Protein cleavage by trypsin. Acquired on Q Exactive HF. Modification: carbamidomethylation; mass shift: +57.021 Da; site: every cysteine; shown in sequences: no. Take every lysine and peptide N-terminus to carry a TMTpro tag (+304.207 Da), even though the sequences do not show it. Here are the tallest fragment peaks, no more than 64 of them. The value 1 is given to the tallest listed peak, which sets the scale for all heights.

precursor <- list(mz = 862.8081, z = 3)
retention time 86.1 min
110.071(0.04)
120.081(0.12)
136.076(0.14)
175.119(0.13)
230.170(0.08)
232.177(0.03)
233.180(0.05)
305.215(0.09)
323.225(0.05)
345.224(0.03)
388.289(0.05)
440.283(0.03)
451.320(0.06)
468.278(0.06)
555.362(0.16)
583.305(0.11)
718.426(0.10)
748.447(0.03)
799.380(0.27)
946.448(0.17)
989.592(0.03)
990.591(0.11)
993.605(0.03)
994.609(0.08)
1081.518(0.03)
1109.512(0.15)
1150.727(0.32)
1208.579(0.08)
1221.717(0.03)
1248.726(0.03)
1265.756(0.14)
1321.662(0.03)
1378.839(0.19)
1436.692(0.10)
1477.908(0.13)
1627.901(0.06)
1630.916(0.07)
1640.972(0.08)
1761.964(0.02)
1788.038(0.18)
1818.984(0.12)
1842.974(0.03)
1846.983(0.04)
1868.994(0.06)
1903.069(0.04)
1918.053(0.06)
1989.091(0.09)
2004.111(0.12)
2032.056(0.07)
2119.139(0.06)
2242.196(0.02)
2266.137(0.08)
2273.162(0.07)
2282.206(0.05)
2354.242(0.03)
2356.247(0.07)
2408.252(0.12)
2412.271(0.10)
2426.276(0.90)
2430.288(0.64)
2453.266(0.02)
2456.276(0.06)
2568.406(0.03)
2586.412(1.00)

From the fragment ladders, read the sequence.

A neutral mass of 2585.402 Da follows from the precursor at m/z 862.8081 with charge 3+.

Series: y; read from: C-terminus; start: water plus a proton (19.018):
y1 175.119: +156.101 = R
y3 345.224: +170.105 = a gap consistent with A + V, or G + L/I
y5 555.362: +210.138 = a gap consistent with L/I + P
y6 718.426: +163.064 = Y
y7 1150.727: +432.301 = K(+304.21)
y8 1265.756: +115.029 = D
y9 1378.839: +113.083 = L/I
y10 1477.908: +99.069 = V
y11 1640.972: +163.064 = Y
y12 1788.038: +147.066 = F
y13 1903.069: +115.031 = D
y14 2004.111: +101.042 = T
y15 2119.139: +115.028 = D
Taking the last y ion from MH+ leaves 467.27 = Y with the terminal +304.21

For the b series, read from the N-terminus and start from a proton (1.007):
b1 468.278: +467.271 = Y with the terminal +304.21
b2 583.305: +115.027 = D
b4 799.380: +216.075 = a gap consistent with D + T, or E + S
b5 946.448: +147.068 = F
b6 1109.512: +163.064 = Y
b7 1208.579: +99.067 = V
b8 1321.662: +113.083 = L/I
b9 1436.692: +115.030 = D
b10 1868.994: +432.302 = K(+304.21)
b11 2032.056: +163.062 = Y
b13 2242.196: +210.140 = a gap consistent with L/I + P
Subtract the last b ion from the whole peptide (MH+, less water): 326.20 = a gap, not read here

So far the sequence reads YDTDFYVLDKY[210.140][170.105]R, with masses in place of the unread parts. Any L could be I.

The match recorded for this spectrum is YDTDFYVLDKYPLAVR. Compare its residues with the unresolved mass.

210.140: PL, 210.137 by calculation
170.105: AV, 170.106 by calculation
The whole peptide comes to 2585.403 Da, against 2585.402 measured.

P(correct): 0.99
Peak labels:
- imm F, 120.081
- imm Y, 136.076
- y1, 175.119
- intact tag, 305.215
- y3, 345.224
- a1, 440.283
- b1, 468.278
- y5, 555.362
- b2, 583.305
- y6, 718.426
- b4, 799.380
- b5, 946.448
- a6, 1081.518
- b6, 1109.512
- y7, 1150.727
- b7, 1208.579
- y8-NH3, 1248.726
- y8, 1265.756
- b8, 1321.662
- y9, 1378.839
- b9, 1436.692
- y10, 1477.908
- y11, 1640.972
- y12, 1788.038
- b10, 1868.994
- y13, 1903.069
- y14, 2004.111
- b11, 2032.056
- y15, 2119.139
- b13, 2242.196
- precursor, 2586.412